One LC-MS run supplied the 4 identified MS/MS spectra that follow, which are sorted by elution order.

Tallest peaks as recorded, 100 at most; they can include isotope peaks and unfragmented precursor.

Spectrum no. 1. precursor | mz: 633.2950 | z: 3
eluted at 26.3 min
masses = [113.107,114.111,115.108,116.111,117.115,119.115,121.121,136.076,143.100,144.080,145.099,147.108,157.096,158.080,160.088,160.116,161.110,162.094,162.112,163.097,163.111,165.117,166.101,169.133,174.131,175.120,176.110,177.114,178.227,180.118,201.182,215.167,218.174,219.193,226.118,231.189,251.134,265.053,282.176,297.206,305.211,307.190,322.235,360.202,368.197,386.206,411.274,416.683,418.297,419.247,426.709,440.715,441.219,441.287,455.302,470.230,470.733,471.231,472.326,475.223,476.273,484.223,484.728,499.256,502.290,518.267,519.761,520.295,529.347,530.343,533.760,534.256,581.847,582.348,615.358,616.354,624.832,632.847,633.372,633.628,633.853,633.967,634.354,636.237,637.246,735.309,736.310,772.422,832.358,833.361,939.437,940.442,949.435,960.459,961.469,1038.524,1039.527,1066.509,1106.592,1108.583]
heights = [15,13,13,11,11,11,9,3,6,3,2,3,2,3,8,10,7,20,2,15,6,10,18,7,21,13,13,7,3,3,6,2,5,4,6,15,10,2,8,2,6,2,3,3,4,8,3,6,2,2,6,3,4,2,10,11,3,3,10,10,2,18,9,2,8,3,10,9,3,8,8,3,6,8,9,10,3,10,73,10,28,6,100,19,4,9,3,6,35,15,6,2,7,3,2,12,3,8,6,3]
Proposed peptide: [+304.2054]-REEC[+58.0055]SVPVC[+58.0055]GQDR, probability 90%
Protein: Prothrombin (F2, P00735)
Location: 179-191
Taxon: Bos taurus
Marked peaks:
- 832.358: y7+
- 636.237: y5+
- 484.223: b5++
- 113.107: reporter
- 833.361: y7+ M+1
- 115.108: reporter
- 175.120: y1+
- 114.111: reporter
- 119.115: reporter
- 116.111: reporter
- 117.115: reporter
- 475.223: y4+
- 735.309: y6+
- 121.121: reporter
- 484.728: b5++ M+1
- 533.760: b6++
- 1066.509: b6+
- 949.435: b5-H2O+
- 305.211: whole tag
- 416.683: y7++
- 637.246: y5+ M+1
- 736.310: y6+ M+1
- 360.202: b3++
- 440.715: b4++

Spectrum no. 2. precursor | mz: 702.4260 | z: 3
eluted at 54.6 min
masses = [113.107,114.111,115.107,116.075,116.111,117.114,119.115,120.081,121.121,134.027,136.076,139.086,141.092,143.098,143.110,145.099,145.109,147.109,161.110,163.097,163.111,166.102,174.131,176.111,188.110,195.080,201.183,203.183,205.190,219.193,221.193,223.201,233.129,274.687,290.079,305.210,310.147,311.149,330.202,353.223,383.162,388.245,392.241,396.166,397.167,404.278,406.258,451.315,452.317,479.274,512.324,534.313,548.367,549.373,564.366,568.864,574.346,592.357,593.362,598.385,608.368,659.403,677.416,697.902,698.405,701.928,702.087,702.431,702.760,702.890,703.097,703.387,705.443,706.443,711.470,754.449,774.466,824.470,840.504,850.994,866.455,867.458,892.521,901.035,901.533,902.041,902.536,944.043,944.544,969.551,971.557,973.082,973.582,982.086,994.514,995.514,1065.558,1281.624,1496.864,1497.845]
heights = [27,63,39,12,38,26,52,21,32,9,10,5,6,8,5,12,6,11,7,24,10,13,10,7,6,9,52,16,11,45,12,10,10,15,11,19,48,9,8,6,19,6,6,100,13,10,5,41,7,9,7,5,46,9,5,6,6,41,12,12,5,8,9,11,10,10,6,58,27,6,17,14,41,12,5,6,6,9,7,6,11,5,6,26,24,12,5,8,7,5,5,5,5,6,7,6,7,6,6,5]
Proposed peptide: [+304.2054]-TQGK[+304.2054]IEELFK[+304.2054], probability 90%
Modifications: an iTRAQ 8-plex tag on the N-terminus, an iTRAQ 8-plex tag on K4 and an iTRAQ 8-plex tag on K10
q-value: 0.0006
Marked peaks:
- 114.111: reporter
- 702.431: precursor+++
- 119.115: reporter
- 451.315: y1+
- 115.107: reporter
- 116.111: reporter
- 121.121: reporter
- 702.760: precursor+++ M+1
- 113.107: reporter
- 117.114: reporter
- 305.210: whole tag
- 703.097: precursor+++ M+2
- 598.385: y2+
- 697.902: b7++
- 698.405: b7++ M+1
- 452.317: y1+ M+1
- 512.324: b4++
- 840.504: y4+
- 568.864: b5++
- 754.449: b8++
- 969.551: y5+
- 534.313: b2+
- 711.470: y3+
- 406.258: b1+

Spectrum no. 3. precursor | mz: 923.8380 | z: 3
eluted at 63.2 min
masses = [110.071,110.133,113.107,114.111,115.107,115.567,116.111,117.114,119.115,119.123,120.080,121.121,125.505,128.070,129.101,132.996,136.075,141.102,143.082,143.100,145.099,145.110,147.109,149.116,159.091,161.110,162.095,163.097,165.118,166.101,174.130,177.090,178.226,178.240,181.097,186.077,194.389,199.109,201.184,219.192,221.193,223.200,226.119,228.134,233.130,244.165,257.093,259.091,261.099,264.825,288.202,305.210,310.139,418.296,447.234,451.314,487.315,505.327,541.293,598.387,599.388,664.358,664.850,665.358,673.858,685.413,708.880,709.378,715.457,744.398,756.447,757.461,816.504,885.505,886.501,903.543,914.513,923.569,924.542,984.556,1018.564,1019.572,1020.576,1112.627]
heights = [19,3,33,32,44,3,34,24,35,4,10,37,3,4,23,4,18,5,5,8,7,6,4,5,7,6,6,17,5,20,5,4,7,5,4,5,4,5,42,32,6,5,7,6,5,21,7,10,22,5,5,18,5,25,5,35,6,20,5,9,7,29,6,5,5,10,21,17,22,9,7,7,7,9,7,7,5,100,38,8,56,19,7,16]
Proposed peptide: [+304.2054]-LSPITSDPTEAAAVGAVEASFK[+304.2054], probability 99%
Modifications: an iTRAQ 8-plex tag on the N-terminus and an iTRAQ 8-plex tag on K22
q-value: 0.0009
Marked peaks:
- 1018.564: b7+
- 115.107: reporter
- 121.121: reporter
- 119.115: reporter
- 451.314: y1+
- 116.111: reporter
- 113.107: reporter
- 114.111: reporter
- 418.296: b1+
- 117.114: reporter
- 715.457: b4+
- 505.327: b2+
- 1019.572: b7+ M+1
- 305.210: whole tag
- 1112.627: y8+
- 685.413: y3+
- 885.505: y5+
- 598.387: y2+
- 984.556: y6+
- 756.447: y4+
- 903.543: b6+
- 1020.576: b7+ M+2
- 816.504: b5+
- 886.501: y5+ M+1
- 487.315: b2-H2O+
- 228.134: internal-AVG
- 119.123: reporter

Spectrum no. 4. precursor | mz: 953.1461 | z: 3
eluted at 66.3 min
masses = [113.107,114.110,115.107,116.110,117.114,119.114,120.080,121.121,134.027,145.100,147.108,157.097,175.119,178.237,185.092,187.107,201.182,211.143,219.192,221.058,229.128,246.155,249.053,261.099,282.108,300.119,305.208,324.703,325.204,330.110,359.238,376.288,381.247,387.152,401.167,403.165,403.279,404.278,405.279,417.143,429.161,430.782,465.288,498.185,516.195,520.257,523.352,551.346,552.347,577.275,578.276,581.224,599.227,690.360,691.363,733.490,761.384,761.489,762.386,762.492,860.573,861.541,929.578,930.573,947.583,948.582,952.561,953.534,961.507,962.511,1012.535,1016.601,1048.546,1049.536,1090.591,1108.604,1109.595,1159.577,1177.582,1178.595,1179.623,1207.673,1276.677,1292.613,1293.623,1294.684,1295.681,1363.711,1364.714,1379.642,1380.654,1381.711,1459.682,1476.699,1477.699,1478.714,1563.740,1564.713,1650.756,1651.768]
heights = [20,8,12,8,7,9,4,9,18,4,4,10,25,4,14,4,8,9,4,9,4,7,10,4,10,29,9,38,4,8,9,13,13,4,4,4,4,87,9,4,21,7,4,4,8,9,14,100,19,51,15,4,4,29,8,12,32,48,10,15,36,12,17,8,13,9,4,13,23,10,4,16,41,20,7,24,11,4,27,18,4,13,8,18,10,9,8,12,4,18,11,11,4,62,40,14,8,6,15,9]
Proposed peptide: [+304.2054]-VFPLVSC[+58.0055]VSSPSDESTVALGC[+58.0055]LAR, probability 90%
Marked peaks:
- 551.346: b2+
- 404.278: b1+
- 1476.699: y14+
- 577.275: y5+
- 761.489: b4+
- 1048.546: y10+
- 1477.699: y14+ M+1
- 761.384: y7+
- 300.119: internal-PSD
- 690.360: y6+
- 1177.582: y11+
- 175.119: y1+
- 1108.604: b7+
- 961.507: y9+
- 429.161: internal-PSDE
- 113.107: reporter
- 552.347: b2+ M+1
- 1379.642: y13+
- 1292.613: y12+
- 1178.595: y11+ M+1
- 929.578: b6-H2O+
- 762.492: b4+ M+1
- 578.276: y5+ M+1
- 1650.756: y16+
- 523.352: a2+
- 1478.714: y14+ M+2
- 185.092: internal-SP
- 376.288: a1+
- 947.583: b6+
- 1207.673: b8+
- 115.107: reporter
- 733.490: a4+
- 1363.711: b10-H2O+
- 1380.654: y13+ M+1
- 1381.711: b10+
- 157.097: internal-SP-CO
- 762.386: y7+ M+1
- 962.511: y9+ M+1
- 249.053: internal-SC[+58.0055]
- 1293.623: y12+ M+1
- 282.108: internal-PSD-H2O
- 948.582: b6+ M+1
- 119.114: reporter
- 121.121: reporter
- 211.143: internal-PL
- 405.279: b1+ M+1
- 1651.768: y16+ M+1
- 1294.684: b9+
- 359.238: y3+
- 520.257: y4+
- 221.058: internal-SC[+58.0055]-CO
- 114.110: reporter
- 116.110: reporter
- 516.195: internal-PSDES
- 1563.740: y15+
- 691.363: y6+ M+1
- 1276.677: b9-H2O+
- 1295.681: b9+ M+1
- 930.573: b6-H2O+ M+1
- 246.155: y2+
- 117.114: reporter
- 1090.591: b7-H2O+
- 1364.714: b10-H2O+ M+1
- 403.165: internal-ALGC[+58.0055]
- 187.107: internal-VS
- 1159.577: y11-H2O+
- 1459.682: y14-NH3+
- 387.152: internal-SPSD
- 229.128: y2-NH3+

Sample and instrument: Sample: Bos taurus. Sample details: material: serum; extract: abundant protein depletion (ProteoMiner), tryptic peptides. Cleaved with trypsin. Instrument and fragmentation method: LTQ Orbitrap, HCD.